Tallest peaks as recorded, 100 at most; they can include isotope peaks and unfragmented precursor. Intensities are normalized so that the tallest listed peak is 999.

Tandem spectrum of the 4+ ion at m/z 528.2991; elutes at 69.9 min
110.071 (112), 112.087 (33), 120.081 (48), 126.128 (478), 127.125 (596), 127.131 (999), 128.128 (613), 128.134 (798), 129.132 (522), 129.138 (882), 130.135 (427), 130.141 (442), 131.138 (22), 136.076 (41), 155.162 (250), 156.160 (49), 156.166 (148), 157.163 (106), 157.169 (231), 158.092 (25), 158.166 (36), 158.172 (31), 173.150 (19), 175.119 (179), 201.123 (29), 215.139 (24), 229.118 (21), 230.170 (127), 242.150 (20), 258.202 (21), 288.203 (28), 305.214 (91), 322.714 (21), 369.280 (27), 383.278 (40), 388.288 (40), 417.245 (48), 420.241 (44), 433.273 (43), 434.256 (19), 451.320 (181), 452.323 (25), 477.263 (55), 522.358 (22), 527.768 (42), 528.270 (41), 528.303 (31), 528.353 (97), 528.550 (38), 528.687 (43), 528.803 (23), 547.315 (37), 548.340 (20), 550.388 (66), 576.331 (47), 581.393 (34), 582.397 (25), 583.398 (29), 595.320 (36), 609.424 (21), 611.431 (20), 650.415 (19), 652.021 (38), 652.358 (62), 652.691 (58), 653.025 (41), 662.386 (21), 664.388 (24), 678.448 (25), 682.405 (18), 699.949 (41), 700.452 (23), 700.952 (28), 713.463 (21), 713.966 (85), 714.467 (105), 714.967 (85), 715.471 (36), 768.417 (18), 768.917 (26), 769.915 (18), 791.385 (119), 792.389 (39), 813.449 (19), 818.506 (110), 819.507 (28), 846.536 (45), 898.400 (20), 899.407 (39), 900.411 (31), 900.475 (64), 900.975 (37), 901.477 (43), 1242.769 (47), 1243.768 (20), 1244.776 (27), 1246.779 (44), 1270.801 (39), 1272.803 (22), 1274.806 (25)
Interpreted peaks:
  175.12 y1
  417.25 y3
  420.24 b1
  158.09 y1-17
  528.30 precursor^4+
  112.09 immonium R-17
  305.21 cleaved tag
  126.13 reporter ion
  127.13 reporter ion
  127.13 reporter ion
  128.13 reporter ion
  128.13 reporter ion
  129.13 reporter ion
  129.14 reporter ion
  130.14 reporter ion
  130.14 reporter ion
  131.14 reporter ion
  528.55 precursor^4+ iso1
  528.80 precursor^4+ iso2
Sequence: (+304.21)-DK(+304.21)EGAALREDLER (good)
Modifications: a TMTpro tag on the N-terminus and a TMTpro tag on K2
Chemical formula: C77[13C]14H154N22[15N]4O30
Calculated monoisotopic mass: 2109.1675 Da
Explained intensity: 61%
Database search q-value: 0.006
Protein match: FYVE and coiled-coil domain-containing protein 1 (FYCO1, Q9BQS8)
Position in protein: 1078-1090
Neutral mass: 2109.167 Da
Residues whose order the peaks leave open: K2-D10, L11-E12

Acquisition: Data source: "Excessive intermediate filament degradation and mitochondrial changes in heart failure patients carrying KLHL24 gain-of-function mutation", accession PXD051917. Material from Homo sapiens was analysed. The proteins underwent trypsin digestion. The instrument was Orbitrap Exploris 480, and the fragmentation method was HCD.